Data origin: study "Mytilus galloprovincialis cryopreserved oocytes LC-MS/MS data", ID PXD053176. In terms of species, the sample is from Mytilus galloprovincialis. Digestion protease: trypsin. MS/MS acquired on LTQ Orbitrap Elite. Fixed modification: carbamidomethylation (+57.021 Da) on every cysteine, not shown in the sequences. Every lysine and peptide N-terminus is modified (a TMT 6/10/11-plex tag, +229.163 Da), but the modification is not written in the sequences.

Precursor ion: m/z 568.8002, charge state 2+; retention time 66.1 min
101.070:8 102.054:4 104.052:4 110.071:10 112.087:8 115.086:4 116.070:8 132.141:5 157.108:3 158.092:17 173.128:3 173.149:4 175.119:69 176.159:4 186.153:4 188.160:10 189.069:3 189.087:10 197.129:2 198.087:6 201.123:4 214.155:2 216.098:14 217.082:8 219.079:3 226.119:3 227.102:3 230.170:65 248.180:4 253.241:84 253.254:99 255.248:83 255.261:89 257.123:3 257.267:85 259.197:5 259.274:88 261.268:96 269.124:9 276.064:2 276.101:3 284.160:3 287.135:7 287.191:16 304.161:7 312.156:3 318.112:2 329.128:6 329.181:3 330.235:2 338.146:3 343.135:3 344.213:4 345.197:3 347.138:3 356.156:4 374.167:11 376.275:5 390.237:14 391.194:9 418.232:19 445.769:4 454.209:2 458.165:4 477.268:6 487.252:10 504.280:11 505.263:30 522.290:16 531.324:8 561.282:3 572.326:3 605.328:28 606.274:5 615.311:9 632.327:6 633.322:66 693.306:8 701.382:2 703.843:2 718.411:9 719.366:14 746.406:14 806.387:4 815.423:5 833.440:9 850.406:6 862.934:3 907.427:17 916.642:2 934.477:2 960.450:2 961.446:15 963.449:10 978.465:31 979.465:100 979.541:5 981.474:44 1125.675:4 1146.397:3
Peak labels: y1 175.119 | b4 633.322 | whole tag 230.170 | b3 505.263 | a4 605.328 | b2 418.232 | y1-NH3 158.092 | b1 287.191 | y6 719.366 | b5 746.406 | a2 390.237 | y3-NH3 374.167 | y4 504.280 | b3-H2O 487.252 | b4-H2O 615.311 | b6 833.440 | y3 391.194 | a5 718.411 | immonium R-NH3 112.087 | immonium Q 101.070 | y2-NH3 287.135 | y2 304.161 | a3 477.268 | y7 850.406 | internal-MSQ-H2O 329.128 | a1 259.197 | b6-H2O 815.423 | immonium E 102.054 | immonium M 104.052 | internal-MSQ 347.138 | internal-SQL 329.181 | y1-H2O 157.108
ID: GMSQLSER [very high, 99%]
PTMs: only the fixed ones
Mass error: -0.0 ppm
Bond coverage: 7 of 7
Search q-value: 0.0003
Protein: Protoporphyrinogen oxidase (MGAL_10B002553, A0A8B6GG85)
Position in protein: 239-246
Species: Mytilus galloprovincialis
Observed mass: 1135.586 Da
Order taken from the database: none